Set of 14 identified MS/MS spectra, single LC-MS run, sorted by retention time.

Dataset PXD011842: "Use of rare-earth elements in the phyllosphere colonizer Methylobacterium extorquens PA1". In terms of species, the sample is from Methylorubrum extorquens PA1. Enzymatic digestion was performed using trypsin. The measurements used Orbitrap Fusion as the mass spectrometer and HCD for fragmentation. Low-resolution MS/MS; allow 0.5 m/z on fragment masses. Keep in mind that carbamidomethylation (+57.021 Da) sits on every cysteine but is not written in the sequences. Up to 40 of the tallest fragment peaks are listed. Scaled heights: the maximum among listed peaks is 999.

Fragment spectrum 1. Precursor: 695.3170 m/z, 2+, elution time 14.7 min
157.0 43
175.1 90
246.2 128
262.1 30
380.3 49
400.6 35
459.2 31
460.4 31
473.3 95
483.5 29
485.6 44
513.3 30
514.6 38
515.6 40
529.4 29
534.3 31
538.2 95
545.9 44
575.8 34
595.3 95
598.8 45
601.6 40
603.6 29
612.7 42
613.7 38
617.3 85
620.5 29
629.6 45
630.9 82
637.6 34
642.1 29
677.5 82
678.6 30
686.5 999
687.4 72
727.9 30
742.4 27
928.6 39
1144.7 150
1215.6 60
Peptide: EGEEGEEVARER
Posterior probability: 0.90
Molecular formula: C54H88N18O25 | Neutral mass: 1388.619 Da
Identified fragments:
157.0 y1-H2O
175.1 y1
380.3 y6^2+
473.3 y8^2+
513.3 y4-H2O
538.2 y9^2+
630.9 y11^2+
686.5 prec-H2O^2+
928.6 y8-NH3
1215.6 b11

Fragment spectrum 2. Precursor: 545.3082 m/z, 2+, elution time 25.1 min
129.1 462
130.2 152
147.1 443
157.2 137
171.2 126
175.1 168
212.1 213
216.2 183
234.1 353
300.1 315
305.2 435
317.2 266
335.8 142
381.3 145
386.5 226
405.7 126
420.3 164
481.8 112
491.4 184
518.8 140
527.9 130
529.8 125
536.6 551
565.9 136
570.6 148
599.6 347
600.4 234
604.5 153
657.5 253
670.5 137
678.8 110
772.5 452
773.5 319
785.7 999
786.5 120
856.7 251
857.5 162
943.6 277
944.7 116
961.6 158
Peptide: RMVVIADASK
Posterior probability: 0.99
Molecular formula: C46H84N14O14S | Neutral mass: 1088.602 Da
Identified fragments:
129.1 a1 or y1-H2O
147.1 y1
216.2 y2-H2O
234.1 y2
305.2 y3
335.8 b6^2+
420.3 y4
491.4 y5
536.6 prec-H2O^2+
599.6 b5
604.5 y6
670.5 b6
785.7 b7
786.5 b7 iso1
856.7 b8
943.6 b9
944.7 b9 iso1

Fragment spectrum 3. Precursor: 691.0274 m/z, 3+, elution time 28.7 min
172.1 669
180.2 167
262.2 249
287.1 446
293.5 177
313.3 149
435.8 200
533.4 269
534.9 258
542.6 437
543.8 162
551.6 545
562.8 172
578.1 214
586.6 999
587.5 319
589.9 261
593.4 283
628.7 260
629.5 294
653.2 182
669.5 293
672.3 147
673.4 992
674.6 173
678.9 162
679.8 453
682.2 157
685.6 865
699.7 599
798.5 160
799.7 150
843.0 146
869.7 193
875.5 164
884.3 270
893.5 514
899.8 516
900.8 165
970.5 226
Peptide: NGDPSKGETNTATVLPVKDK
Posterior probability: 0.90
Molecular formula: C87H147N25O33 | Neutral mass: 2070.060 Da
Identified fragments:
172.1 b2
262.2 y2
287.1 b3
551.6 b11^2+
578.1 b12-H2O^2+
586.6 y5 or b12^2+
593.4 y11^2+
653.2 y19^3+
699.7 y6
798.5 y7
899.8 y8
900.8 y8 iso1
970.5 y9

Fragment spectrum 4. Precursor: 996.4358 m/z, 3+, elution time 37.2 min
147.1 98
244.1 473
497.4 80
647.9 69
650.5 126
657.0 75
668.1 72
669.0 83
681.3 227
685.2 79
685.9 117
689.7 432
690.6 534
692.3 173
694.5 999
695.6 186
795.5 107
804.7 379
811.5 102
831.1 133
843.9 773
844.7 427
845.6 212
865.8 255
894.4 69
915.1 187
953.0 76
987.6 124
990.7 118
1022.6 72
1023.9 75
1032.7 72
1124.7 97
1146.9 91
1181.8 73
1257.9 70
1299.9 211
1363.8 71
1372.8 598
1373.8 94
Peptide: MDHLAKDICPSAMGYHNQGHDSYDPK
Posterior probability: 0.90
Molecular formula: C126H187N37O42S3 | Neutral mass: 2986.286 Da
Identified fragments:
147.1 y1
244.1 y2
497.4 b4
690.6 b18^3+
811.5 b7
831.1 y22^3+
990.7 prec-H2O^3+
1032.7 y18^2+
1146.9 y20^2+
1363.8 b24-H2O^2+
1372.8 b24^2+

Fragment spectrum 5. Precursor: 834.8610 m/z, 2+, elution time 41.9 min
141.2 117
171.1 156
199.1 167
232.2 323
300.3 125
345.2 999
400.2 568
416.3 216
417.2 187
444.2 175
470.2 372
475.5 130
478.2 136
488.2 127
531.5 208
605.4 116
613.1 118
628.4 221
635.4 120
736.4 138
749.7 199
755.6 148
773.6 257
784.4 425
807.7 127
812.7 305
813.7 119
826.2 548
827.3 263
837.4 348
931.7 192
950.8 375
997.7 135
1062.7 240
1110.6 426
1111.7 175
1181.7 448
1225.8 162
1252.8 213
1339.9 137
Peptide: TPMSAACLTTNCDAR
Posterior probability: 0.99
Molecular formula: C64H109N21O25S3 | Neutral mass: 1667.707 Da
Identified fragments:
171.1 a2
199.1 b2
470.2 b5-H2O
488.2 b5
531.5 a6
635.4 y5
736.4 y6
784.4 y14^2+
826.2 prec-H2O^2+
837.4 y7
950.8 y8
1110.6 y9
1111.7 y9 iso1
1181.7 y10
1252.8 y11
1339.9 y12

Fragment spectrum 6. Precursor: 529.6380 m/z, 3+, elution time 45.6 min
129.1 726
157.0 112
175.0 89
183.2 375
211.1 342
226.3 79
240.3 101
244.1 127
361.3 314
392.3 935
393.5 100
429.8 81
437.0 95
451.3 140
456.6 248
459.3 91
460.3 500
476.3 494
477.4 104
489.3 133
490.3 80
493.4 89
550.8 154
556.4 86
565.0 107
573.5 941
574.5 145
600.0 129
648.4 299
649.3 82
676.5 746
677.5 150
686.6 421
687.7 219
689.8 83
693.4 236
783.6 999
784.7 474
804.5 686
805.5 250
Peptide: RFGDAEKPLLVSVR
Posterior probability: 0.99
Molecular formula: C71H119N21O20 | Neutral mass: 1585.892 Da
Identified fragments:
129.1 a1
361.3 y3 or b3
392.3 y7^2+
451.3 b8^2+
456.6 y8^2+
459.3 b4-NH3
460.3 y4
476.3 b4
477.4 b4 iso1
556.4 y10^2+ or y5-NH3
573.5 y5
574.5 y5 iso1
648.4 a6 or b12-H2O^2+
676.5 b6
677.5 b6 iso1
686.6 y6
687.7 y6 iso1
783.6 y7
784.7 y7 iso1
804.5 b7
805.5 b7 iso1

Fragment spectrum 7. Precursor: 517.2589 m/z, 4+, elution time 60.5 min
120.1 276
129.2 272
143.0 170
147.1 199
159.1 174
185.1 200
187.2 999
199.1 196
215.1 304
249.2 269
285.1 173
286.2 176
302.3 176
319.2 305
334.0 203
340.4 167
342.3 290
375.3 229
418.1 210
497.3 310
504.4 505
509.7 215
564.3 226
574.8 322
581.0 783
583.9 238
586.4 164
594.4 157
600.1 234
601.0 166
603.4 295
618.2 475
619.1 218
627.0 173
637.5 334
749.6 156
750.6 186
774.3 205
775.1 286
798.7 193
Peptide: TLLPDHDVYITDWHNAR
Posterior probability: 0.90
Molecular formula: C93H136N26O28 | Neutral mass: 2065.006 Da
Identified fragments:
159.1 immonium W
187.2 a2
215.1 b2
249.2 y4^2+
342.3 y5^2+ or y3-H2O
497.3 y4
509.7 y12^3+
618.2 y15^3+
637.5 y10^2+
774.3 b7-H2O

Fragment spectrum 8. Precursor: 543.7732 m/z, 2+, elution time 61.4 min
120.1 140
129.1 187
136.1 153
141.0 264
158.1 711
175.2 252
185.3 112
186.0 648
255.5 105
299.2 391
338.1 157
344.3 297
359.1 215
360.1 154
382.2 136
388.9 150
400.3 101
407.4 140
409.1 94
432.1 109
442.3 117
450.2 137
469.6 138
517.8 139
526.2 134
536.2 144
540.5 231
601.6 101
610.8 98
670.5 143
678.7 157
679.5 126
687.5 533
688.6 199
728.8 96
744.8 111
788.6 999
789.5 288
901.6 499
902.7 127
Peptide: NALTFAMYR
Posterior probability: 0.99
Molecular formula: C49H75N13O13S | Neutral mass: 1085.532 Da
Identified fragments:
120.1 immonium F
136.1 immonium Y
158.1 a2
175.2 y1
186.0 b2
299.2 b3
344.3 y5^2+
400.3 b4
469.6 y3
540.5 y4
670.5 y5-NH3
687.5 y5
688.6 y5 iso1
788.6 y6
789.5 y6 iso1
901.6 y7
902.7 y7 iso1

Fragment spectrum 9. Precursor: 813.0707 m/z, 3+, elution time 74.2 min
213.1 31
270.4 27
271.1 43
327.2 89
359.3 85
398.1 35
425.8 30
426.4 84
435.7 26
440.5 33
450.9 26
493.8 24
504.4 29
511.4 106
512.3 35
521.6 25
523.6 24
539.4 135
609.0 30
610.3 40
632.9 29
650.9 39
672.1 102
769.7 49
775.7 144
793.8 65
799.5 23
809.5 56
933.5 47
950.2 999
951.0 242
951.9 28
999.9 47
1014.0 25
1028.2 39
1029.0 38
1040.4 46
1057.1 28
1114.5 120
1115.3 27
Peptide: LPDGGVPSEGADAEAAADRIADIAR
Posterior probability: 0.90
Molecular formula: C101H165N31O39 | Neutral mass: 2436.190 Da
Identified fragments:
359.3 y3
440.5 b5
511.4 a6
539.4 b6
672.1 y13^2+
775.7 y24^3+
793.8 y16^2+
950.2 y19^2+
999.9 y20^2+
1028.2 y21^2+
1040.4 b22^2+
1114.5 y23^2+

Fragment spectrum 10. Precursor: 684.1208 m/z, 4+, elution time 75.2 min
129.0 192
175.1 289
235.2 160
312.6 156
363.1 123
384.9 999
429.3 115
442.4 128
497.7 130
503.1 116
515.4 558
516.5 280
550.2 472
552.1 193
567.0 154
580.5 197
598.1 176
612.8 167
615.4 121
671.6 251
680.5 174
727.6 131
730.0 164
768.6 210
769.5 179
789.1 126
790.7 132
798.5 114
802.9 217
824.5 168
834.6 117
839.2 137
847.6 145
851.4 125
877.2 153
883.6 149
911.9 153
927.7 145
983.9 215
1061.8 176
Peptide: IKEALEGEGIVFLGHDAADPGVQLVR
Posterior probability: 0.90
Molecular formula: C122H197N33O38 | Neutral mass: 2732.454 Da
Identified fragments:
175.1 y1
384.9 y7^2+
442.4 b4
515.4 y4
671.6 y6
768.6 y7
847.6 y16^2+
883.6 y8
983.9 b19^2+

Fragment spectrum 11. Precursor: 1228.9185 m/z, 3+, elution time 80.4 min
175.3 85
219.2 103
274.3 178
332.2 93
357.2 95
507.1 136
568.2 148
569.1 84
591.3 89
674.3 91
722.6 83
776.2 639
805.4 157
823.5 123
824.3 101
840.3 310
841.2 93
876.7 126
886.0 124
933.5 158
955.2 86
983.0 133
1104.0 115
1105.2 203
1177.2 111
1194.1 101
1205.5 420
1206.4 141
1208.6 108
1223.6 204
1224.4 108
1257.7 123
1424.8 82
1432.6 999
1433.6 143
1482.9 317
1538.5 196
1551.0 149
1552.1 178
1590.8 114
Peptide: MMDESQTPDQISDQTLDAKPPVGEADVAAGLAEVR
Posterior probability: 0.90
Molecular formula: C153H250N42O59S2 | Neutral mass: 3683.734 Da
Identified fragments:
175.3 y1
274.3 y2
507.1 b4
776.2 y16^2+
805.4 b7-H2O
823.5 b7
840.3 y17^2+
955.2 y28^3+
1104.0 y22^2+
1205.5 y24^2+
1257.7 y13
1551.0 y16
1552.1 y16 iso1

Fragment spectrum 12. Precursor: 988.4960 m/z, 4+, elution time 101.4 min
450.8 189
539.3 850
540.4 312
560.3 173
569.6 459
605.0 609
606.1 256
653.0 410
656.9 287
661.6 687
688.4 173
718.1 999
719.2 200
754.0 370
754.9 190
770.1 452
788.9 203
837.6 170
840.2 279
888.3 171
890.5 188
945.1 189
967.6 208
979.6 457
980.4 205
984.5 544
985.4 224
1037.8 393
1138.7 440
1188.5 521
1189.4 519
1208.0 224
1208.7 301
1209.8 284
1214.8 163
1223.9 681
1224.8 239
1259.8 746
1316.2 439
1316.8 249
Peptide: HGNTEPADSLDALLAASDVVSLHVPETPLTHGLMSAER
Posterior probability: 0.90
Molecular formula: C169H272N48O59S | Neutral mass: 3949.955 Da
Identified fragments:
450.8 y8^2+
539.3 b5
540.4 b5 iso1
569.6 b11^2+
605.0 b12^2+
656.9 y12^2+
661.6 b13^2+
688.4 y6-H2O
718.1 b14^2+
770.1 y14^2+
788.9 b16^2+
837.6 b25^3+
840.2 y24^3+
888.3 y16^2+
1037.8 y19^2+
1138.7 y33^3+
1188.5 y22^2+
1208.7 b12
1209.8 b12 iso1
1223.9 y23^2+

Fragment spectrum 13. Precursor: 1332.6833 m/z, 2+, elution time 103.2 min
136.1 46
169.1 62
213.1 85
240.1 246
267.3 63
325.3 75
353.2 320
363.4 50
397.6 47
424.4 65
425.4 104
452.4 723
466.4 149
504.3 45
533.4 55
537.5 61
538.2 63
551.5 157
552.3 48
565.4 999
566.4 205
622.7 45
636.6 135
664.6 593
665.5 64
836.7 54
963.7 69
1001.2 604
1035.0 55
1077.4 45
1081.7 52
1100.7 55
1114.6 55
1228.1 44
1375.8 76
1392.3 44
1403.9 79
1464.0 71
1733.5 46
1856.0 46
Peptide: IVPAAIVPPDEVPDDEFPMVLSTGR
Posterior probability: 0.90
Molecular formula: C120H190N28O38S | Neutral mass: 2663.352 Da
Identified fragments:
213.1 b2
353.2 a4
363.4 b4-H2O
424.4 a5
452.4 b5
533.4 y5
537.5 a6
565.4 b6
566.4 b6 iso1
636.6 a7
664.6 b7
665.5 b7 iso1
1001.2 y18^2+
1464.0 y13

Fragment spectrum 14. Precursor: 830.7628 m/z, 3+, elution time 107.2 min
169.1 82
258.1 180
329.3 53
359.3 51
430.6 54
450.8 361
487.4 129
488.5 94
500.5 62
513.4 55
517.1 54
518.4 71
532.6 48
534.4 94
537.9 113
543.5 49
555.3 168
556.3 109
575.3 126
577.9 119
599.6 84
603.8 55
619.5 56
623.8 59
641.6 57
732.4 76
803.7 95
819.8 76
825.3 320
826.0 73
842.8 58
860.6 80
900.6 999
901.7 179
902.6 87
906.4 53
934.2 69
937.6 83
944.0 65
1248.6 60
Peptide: SGVPYANFTPSIAADVPALMELAR
Posterior probability: 0.90
Molecular formula: C112H176N28O34S | Neutral mass: 2489.267 Da
Identified fragments:
359.3 y3
450.8 y8^2+
500.5 y9^2+
575.3 b6
619.5 y5
732.4 y6
803.7 y7
900.6 y8
937.6 b9